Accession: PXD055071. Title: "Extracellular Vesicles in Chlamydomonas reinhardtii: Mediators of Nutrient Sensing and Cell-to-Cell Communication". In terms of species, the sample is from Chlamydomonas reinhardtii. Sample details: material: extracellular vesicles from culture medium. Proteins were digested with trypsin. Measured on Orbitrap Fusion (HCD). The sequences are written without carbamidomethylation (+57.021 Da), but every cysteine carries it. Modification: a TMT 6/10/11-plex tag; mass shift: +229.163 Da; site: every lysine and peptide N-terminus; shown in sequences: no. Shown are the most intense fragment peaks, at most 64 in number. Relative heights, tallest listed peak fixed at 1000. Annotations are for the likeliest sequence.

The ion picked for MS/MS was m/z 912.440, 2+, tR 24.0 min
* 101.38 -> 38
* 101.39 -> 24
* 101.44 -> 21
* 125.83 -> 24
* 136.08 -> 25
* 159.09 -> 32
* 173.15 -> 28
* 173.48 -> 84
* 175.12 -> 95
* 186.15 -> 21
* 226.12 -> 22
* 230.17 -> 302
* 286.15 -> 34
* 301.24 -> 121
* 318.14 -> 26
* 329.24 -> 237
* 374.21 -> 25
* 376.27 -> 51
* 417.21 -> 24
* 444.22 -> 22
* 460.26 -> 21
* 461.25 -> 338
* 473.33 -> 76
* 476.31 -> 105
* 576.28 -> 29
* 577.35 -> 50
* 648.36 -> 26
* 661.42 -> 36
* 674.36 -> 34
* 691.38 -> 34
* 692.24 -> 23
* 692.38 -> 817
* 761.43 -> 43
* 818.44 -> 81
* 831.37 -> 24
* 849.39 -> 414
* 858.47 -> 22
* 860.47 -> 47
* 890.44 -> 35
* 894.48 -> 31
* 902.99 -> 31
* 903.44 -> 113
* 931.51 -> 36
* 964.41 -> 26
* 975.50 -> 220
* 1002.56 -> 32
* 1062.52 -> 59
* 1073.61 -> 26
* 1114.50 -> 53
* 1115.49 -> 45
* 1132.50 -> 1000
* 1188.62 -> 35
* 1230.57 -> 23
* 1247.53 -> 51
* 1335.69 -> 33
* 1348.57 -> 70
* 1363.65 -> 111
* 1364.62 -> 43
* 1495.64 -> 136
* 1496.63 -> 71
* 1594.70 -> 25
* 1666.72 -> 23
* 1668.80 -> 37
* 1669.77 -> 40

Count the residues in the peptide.
14 residues.

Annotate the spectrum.
159.09 = imm. W, 175.12 = y1, 230.17 = tag ion, 286.15 = y2-NH3, 301.24 = a1, 329.24 = b1, 374.21 = y3, 444.22 = y4-NH3, 461.25 = y4, 476.31 = b2, 576.28 = y5, 577.35 = b3, 674.36 = b4-H2O, 692.38 = b4, 831.37 = y7-H2O, 849.39 = y7, 860.47 = b6, 903.44 = prec-H2O²⁺, 964.41 = y8, 975.50 = b7, 1062.52 = b8, 1114.50 = y10-H2O, 1132.50 = y10, 1247.53 = y11, 1348.57 = y12, 1363.65 = b10, 1495.64 = y13

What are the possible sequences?
VFTDPADSWDSAQR - 99%

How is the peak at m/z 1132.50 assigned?
The annotation at m/z 1132.50 is y10, which stands for the last 10 residues (PADSWDSAQR), charge 1+.

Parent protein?
Chitinase (CHLRE_10g458350v5, A0A2K3DBP7), residues 5207 to 5220.

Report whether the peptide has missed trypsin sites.
Missed cleavages: none.